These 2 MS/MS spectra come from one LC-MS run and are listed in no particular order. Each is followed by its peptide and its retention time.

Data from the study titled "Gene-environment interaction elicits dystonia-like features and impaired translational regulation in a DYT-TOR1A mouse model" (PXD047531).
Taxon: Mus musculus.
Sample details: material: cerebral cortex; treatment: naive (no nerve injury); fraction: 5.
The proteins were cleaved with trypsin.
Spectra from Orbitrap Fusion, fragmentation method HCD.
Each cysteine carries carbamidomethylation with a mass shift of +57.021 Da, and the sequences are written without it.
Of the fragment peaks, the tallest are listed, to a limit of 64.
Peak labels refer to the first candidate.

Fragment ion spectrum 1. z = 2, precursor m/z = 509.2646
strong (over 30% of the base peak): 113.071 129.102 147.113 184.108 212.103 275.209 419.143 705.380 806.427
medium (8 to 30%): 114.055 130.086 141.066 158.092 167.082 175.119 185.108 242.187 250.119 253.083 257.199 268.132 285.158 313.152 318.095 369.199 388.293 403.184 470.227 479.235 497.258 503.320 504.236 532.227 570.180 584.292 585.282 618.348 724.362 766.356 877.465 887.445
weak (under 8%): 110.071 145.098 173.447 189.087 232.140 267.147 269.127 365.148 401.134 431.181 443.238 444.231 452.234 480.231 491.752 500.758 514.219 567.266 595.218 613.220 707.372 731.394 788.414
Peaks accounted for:
m/z 147.113: y1 +K
m/z 275.209: y2 +K
m/z 388.293: y3 +I
m/z 503.320: y4 +D
m/z 618.348: y5 +D
m/z 705.380: y6 +S
m/z 806.427: y7 +T
m/z 877.465: y8 +A
m/z 141.066: b1 +[+26.0157]-N
m/z 212.103: b2 +A
m/z 313.152: b3 +T
m/z 129.102: y1-H2O
m/z 130.086: y1-NH3
m/z 257.199: y2-H2O
m/z 788.414: y7-H2O
m/z 113.071: a1
m/z 184.108: a2
m/z 285.158: a3
m/z 189.087: internal-TS
m/z 242.187: internal-IK
m/z 318.095: internal-SDD
m/z 419.143: internal-TSDD
m/z 431.181: internal-SDDI
Putative IDs:
1. [+26.0157]-NATSDDIKK (prob. 90%)
RT (min): 17.2

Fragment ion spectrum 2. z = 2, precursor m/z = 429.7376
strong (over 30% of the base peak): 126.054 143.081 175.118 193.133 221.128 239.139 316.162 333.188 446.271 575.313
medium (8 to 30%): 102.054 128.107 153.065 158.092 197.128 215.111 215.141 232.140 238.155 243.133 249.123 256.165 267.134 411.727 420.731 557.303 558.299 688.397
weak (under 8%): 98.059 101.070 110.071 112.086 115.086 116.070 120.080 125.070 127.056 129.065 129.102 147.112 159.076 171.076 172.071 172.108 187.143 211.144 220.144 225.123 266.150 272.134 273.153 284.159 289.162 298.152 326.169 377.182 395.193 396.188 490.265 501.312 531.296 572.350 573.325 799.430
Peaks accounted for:
m/z 175.118: y1 +R
m/z 232.140: y2 +G
m/z 333.188: y3 +T
m/z 446.271: y4 +I
m/z 575.313: y5 +E
m/z 688.397: y6 +L
m/z 171.076: b1 +[+42.0106]-Q
m/z 284.159: b2 +L
m/z 158.092: y1-NH3
m/z 215.111: y2-NH3
m/z 316.162: y3-NH3
m/z 557.303: y5-H2O
m/z 266.150: b2-H2O
m/z 267.134: b2-NH3
m/z 395.193: b3-H2O
m/z 143.081: a1
m/z 256.165: a2
m/z 420.731: p-H2O^2+
m/z 159.076: internal-TG
m/z 225.123: internal-LE-H2O
m/z 243.133: internal-LE
m/z 101.070: imm. Q
m/z 102.054: imm. E
m/z 112.086: imm. R-NH3
Putative IDs:
1. [+42.0106]-QLEITGR (prob. 85%)
RT (min): 27.3